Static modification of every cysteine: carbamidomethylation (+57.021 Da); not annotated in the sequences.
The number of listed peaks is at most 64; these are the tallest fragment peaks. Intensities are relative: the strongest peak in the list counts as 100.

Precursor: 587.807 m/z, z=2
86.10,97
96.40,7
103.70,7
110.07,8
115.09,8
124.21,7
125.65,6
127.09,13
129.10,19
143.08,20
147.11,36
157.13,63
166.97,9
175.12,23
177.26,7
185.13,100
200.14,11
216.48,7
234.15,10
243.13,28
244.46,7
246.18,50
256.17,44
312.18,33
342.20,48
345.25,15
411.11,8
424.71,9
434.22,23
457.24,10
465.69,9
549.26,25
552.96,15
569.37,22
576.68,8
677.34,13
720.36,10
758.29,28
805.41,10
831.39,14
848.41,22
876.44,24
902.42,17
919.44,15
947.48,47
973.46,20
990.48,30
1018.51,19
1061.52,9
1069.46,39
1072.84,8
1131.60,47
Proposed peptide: LAAAQK(+43.01)DTGEK
P(correct): 0.90
Runners-up: none close
Calculated mass: 1173.5990 Da; Protein: Acetyl-coenzyme A carboxylase carboxyl transferase subunit beta (accD, Q9HZA7); Species: Pseudomonas aeruginosa; Neutral mass: 1173.599 Da; Order not fixed by the main ion series: T8-E10
Fragment annotation: 147.11 y1; 434.22 y4; 549.26 y5; 720.36 y6; 848.41 y7; 424.71 y7++; 919.44 y8; 990.48 y9; 1061.52 y10; 185.13 b2; 256.17 b3; 129.10 y1-H2O; 831.39 y7-NH3; 902.42 y8-NH3; 973.46 y9-NH3; 157.13 a2; 115.09 AA-CO internal; 143.08 AA internal; 86.10 imm. L/I

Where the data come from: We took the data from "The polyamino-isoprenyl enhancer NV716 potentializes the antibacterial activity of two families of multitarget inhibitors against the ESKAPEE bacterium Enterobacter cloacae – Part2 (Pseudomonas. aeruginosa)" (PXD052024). The biological source of the sample is Pseudomonas aeruginosa BWHPSA046. Sample conditions: strain: PAO1; material: total cell lysate; extract: streptavidin enrichment of desthiobiotin-clicked proteins. Cleavage enzyme: trypsin. MS/MS acquired on Q Exactive Plus. Where isotope peaks gave a fragment's charge, it was converted to its singly charged m/z.